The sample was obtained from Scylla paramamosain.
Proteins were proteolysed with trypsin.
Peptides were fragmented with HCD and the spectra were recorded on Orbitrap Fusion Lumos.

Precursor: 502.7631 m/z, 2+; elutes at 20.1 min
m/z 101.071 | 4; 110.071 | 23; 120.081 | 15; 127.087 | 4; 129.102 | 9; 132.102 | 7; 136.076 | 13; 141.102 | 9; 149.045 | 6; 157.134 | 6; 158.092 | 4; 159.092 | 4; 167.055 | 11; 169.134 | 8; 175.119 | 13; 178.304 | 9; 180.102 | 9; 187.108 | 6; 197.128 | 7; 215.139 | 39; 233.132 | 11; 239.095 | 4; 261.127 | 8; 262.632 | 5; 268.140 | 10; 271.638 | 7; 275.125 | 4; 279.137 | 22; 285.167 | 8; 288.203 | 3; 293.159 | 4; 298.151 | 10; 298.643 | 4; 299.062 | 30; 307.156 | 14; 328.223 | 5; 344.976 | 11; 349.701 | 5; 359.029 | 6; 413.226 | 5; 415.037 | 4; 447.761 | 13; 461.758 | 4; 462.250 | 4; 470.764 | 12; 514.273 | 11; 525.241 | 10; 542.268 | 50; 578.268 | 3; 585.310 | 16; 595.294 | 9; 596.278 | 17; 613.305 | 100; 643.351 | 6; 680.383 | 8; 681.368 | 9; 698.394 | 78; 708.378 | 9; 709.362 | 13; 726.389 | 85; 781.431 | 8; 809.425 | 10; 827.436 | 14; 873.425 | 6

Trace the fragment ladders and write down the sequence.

The 2+ precursor ion, m/z 502.7631, has neutral mass 1003.512 Da.

The b-ion series, read from the N-terminus, with a start of 1.007 (one proton):
b2 285.167: +284.160 = tentatively Q + R, order unknown
b3 413.226: +128.059 = Q
b4 542.268: +129.042 = E
b5 613.305: +71.037 = A
b6 726.389: +113.084 = L/I
b7 873.425: +147.036 = M(+15.99)
Subtract the last b ion from the whole peptide (MH+, less water): 113.08 = L/I

Combined: [284.160]QEALM[+15.9949]L. These steps give only the mass of each gap. Each L may be isoleucine.

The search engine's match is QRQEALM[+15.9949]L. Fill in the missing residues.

284.160: QR, 284.160 by calculation
Calculated mass 1003.512 Da; observed 1003.512 Da.

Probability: 0.99
Explained peaks:
ion	m/z
b(5)	613.305
b(6)	726.389
a(6)	698.394
b(4)	542.268
y(2)-CH4SO	215.139
y(2)	279.137
b(5)-NH3	596.278
a(5)	585.310
b(5)(2+)	307.156
b(6)-NH3	709.362
prec-CH4SO(2+)	470.764
a(4)	514.273
b(7)-CH4SO	809.425
b(2)-NH3	268.140
b(5)-H2O(2+)	298.151
b(4)-NH3	525.241
b(5)-H2O	595.294
b(6)-H2O	708.378
y(2)-H2O	261.127
b(2)	285.167
b(4)(2+)	271.638
y(1)	132.102
b(7)	873.425
y(3)-CH4SO	328.223
b(3)	413.226
b(4)-H2O(2+)	262.632
a(1)	101.071
b(5)-NH3(2+)	298.643